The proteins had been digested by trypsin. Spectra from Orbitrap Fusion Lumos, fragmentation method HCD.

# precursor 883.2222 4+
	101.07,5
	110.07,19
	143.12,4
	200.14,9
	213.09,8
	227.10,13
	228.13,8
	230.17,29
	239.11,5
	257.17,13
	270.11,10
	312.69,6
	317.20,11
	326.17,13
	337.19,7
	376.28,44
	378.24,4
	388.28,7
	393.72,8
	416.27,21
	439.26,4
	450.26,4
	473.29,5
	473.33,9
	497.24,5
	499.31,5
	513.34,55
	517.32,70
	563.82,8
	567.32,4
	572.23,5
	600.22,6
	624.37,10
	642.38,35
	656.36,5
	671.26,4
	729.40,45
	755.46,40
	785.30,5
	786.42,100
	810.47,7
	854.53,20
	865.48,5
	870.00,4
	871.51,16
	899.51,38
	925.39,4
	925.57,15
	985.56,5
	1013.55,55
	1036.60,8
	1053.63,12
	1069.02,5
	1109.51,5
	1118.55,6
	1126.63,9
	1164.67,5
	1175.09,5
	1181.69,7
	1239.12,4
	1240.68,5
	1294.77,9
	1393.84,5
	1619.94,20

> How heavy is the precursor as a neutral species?
3528.860 Da, where the mass equals 4 times (m/z − 1.00728).

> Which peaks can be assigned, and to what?
b6 at 786.42 | b3 at 517.32 | b8 at 1013.55 | y2 at 513.34 | b5 at 729.40 | y1 at 376.28 | y4 at 755.46 | b7 at 899.51 | y3 at 642.38 | intact tag at 230.17 | b2 at 416.27 | y12 at 1619.94 | y5 at 854.53 | immonium H at 110.07 | a7 at 871.51 | y6 at 925.57 | int(PEV) at 326.17 | y2^2 at 257.17 | int(PE) at 227.10 | y7 at 1053.63 | b1 at 317.20 | int(PDG) at 270.11 | y3-H2O at 624.37 | int(IN-CO) at 200.14 | b9 at 1126.63 | y9 at 1294.77 | int(PD) at 213.09 | int(IN) at 228.13 | y7-NH3 at 1036.60 | y12^2 at 810.47 | a2 at 388.28 | y8 at 1181.69 | b20^2 at 1118.55 | y3-H2O^2 at 312.69 | b10 at 1240.68 | b3-H2O at 499.31 | b19^2 at 1069.02 | a8 at 985.56 | int(PDGIN) at 497.24 | b21^2 at 1175.09 | int(TH) at 239.11 | y8-NH3 at 1164.67 | immonium Q at 101.07 | y10 at 1393.84 | y4^2 at 378.24 | b22^2 at 1239.12 | int(PEVL) at 439.26 | int(PEVLQ) at 567.32 | y13-H2O^2 at 870.00

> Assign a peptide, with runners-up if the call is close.
  [+229.1629]-SVTPDGININAGC[+57.0215]GSTHPEVLQQAVIEHK[+229.1629] - 0.99